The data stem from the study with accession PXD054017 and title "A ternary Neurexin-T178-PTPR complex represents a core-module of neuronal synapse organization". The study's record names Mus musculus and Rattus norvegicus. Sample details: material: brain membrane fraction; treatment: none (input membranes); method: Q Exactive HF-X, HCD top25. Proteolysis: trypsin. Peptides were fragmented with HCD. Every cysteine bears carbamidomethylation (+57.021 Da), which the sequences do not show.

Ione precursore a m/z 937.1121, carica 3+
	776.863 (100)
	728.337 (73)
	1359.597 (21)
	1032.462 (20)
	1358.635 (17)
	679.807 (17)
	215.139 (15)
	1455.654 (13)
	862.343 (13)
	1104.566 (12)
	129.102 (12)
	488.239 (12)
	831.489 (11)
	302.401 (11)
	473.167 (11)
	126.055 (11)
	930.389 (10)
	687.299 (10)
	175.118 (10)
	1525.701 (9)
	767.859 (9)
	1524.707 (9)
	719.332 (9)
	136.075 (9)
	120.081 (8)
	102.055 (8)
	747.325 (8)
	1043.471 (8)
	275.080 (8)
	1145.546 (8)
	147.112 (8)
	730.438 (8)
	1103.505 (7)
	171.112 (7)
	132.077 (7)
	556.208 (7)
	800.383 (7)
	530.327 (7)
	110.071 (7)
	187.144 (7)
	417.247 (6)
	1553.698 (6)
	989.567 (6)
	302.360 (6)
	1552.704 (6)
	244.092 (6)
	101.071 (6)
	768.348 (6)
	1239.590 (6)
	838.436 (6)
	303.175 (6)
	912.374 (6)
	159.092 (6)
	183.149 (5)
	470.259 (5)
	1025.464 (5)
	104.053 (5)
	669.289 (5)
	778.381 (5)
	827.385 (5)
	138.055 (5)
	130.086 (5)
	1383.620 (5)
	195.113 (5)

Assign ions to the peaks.
- y(1) +R, 175.118
- y(3) +AG, 303.175
- y(7), 747.325
- y(8) +D, 862.343
- y(10) +GL, 1032.462
- y(11) +A, 1103.505
- y(14) +PGT, 1358.635
- y(14)++, 679.807
- y(15) +P, 1455.654
- y(15)++, 728.337
- y(16) +P, 1552.704
- y(16)++, 776.863
- y(17)++ +T, 827.385
- b(3) +GGE, 244.092
- b(9), 930.389
- b(10) +I, 1043.471
- y(15)-H2O++, 719.332
- y(16)-H2O++, 767.859
- y(16)-NH3++, 768.348
- b(9)-H2O, 912.374
- b(10)-H2O, 1025.464
- b(12)-H2O, 1239.590
- int. GL, 171.112
- int. TL-CO, 187.144
- int. PP, 195.113
- int. TL, 215.139
- int. EPDM, 473.167
- int. PDMETL, 687.299
- immonium E, 102.055
- immonium M, 104.053
- y(16) isotope, 1553.698

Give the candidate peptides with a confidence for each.
#1 GGEPDMETLILTPPPGTAGLDEEGEAGR - very strong, 99%

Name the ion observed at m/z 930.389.
m/z 930.389 = b(9); the first 9 residues (GGEPDMETL), charge 1+.

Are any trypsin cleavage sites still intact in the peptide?
No, none.

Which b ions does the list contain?
b3, b9 and b10.

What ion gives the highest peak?
Assignment for m/z 776.863: y(16)++, i.e. the last 16 residues (PPPGTAGLDEEGEAGR), charge 2+.